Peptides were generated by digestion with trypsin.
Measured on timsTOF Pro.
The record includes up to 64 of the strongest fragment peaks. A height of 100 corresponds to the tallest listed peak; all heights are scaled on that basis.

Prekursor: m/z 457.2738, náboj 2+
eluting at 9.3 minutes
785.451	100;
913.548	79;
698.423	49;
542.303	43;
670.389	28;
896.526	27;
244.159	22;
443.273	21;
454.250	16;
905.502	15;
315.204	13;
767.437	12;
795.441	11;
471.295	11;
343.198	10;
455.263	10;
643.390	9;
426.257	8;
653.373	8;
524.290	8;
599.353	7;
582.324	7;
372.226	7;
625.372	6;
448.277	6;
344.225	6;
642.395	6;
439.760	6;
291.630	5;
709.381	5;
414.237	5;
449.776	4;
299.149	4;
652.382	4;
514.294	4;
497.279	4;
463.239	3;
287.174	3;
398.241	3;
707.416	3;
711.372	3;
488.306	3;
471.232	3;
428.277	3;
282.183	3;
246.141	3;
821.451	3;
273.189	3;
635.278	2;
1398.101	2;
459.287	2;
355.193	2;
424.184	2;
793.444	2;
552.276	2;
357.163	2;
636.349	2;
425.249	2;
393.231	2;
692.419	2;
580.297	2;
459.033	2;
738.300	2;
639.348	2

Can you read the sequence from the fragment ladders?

Neutral precursor mass: 912.533 Da, from m/z 457.2738 at charge 2+.

The y-ion series, read from the C-terminus, with a start of 19.018 (water plus a proton):
y? 315.204: +296.186 = a gap (residues unknown)
y? 698.423: +383.219 = a gap (residues unknown)
y? 785.451: +87.028 = S
Delta mass, final y ion to intact peptide (MH+): 128.09 = K

Starting from a proton (1.007), the b series reads from the N-terminus:
b? 372.226: +371.219 = a gap (residues unknown)
b? 471.295: +99.069 = V
b? 599.353: +128.058 = Q
b? 670.389: +71.036 = A
b? 767.437: +97.048 = P
Last b -> MH+ - H2O (whole peptide): 128.09 = K

b 372.226 plus y 698.423 differs from the neutral mass plus two protons by 156.10 = a mass that would fit R, or G + V

Sequence with mass gaps: KS{156.10}VQAPK.

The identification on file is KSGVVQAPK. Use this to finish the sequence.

156.10 = GV (calculated 156.090)
Its calculated mass is 912.539 Da, and the precursor gives 912.533.

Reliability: confident, 99%
Interpreted peaks:
315.204 y3
698.423 y7
785.451 y8
393.231 y8^2
372.226 b4
471.295 b5
599.353 b6
670.389 b7
767.437 b8
425.249 y4-H2O
582.324 b6-NH3
652.382 b7-H2O
642.395 a7
448.277 parent-H2O^2
913.548 parent
343.198 int SGVV
398.241 int VVQA